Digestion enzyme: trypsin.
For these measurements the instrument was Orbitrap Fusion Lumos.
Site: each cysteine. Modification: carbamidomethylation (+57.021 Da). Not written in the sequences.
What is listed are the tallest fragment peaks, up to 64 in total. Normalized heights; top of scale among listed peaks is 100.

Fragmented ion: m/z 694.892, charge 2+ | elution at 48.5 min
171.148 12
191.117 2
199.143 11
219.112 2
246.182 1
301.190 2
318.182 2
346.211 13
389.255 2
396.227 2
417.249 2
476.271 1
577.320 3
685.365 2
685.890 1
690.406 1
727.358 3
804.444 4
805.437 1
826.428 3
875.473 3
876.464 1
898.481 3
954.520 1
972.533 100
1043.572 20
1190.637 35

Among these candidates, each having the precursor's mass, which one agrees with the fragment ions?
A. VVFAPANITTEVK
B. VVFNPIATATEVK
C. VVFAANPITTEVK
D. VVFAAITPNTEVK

VVFAPANITTEVK, candidate A. The number of matched b and y ions is 12 for A, 6 for B, 10 for C and 8 for D.

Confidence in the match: confident
Peaks accounted for: a2 (171.148) | FA-CO internal (191.117) | b2 (199.143) | FA internal (219.112) | y2 (246.182) | VFA internal (318.182) | b3 (346.211) | a4 (389.255) | b4 (417.249) | y4 (476.271) | y5 (577.320) | p-H2O 2+ (685.890) | y6 (690.406) | y7 (804.444) | y8 (875.473) | y9-H2O (954.520) | y9 (972.533) | y10 (1043.572) | y11 (1190.637)